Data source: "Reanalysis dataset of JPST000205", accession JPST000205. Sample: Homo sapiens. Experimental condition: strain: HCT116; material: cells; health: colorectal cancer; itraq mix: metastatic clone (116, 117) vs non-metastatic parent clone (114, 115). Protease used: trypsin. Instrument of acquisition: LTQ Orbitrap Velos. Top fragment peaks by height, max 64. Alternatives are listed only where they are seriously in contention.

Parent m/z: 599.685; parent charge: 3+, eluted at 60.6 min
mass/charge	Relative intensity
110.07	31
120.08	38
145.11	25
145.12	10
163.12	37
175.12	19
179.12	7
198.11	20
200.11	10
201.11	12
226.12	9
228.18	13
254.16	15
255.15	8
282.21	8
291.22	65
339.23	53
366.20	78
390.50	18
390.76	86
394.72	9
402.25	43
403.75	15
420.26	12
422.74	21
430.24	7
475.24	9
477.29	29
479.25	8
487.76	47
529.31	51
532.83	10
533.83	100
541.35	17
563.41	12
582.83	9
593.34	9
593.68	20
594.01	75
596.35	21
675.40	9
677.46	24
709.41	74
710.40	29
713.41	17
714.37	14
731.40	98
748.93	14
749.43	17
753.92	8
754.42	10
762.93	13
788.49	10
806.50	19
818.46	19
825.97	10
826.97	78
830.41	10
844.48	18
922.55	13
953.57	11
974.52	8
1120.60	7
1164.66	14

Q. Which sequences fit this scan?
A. {"[+144.1021]-RAPFDLFENK[+144.1021]K[+144.1021]": "99%"}

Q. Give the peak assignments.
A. 120.08 = imm(F), 282.21 = y2^2, 291.22 = y1, 339.23 = y3^2, 366.20 = b5^2, 403.75 = y4^2, 422.74 = b6^2, 477.29 = y5^2, 487.76 = b7-NH3^2, 533.83 = y6^2, 563.41 = y2, 582.83 = y7-NH3^2, 593.68 = precursor-H2O^3, 594.01 = precursor-NH3^3, 677.46 = y3, 713.41 = y9^2, 714.37 = b5-NH3, 731.40 = b5, 748.93 = y10^2, 749.43 = y10^2+i, 753.92 = b10^2, 754.42 = b10^2+i, 788.49 = y4-H2O, 806.50 = y4, 844.48 = b6, 953.57 = y5, 974.52 = b7-NH3, 1120.60 = b8, 1164.66 = y7-NH3

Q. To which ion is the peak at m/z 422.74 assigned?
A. What appears at m/z 422.74 is b6^2, namely the first 6 residues (RAPFDL), charge 2+.

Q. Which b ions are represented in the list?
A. b5, b6, b8 and b10.

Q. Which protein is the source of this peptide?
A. Heat shock protein HSP 90-beta (HSP90AB1, P08238), residues 338 to 348 (not unique: other genes encoding it, 1).

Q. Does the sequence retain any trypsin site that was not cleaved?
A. 2 missed: after R1 and K10.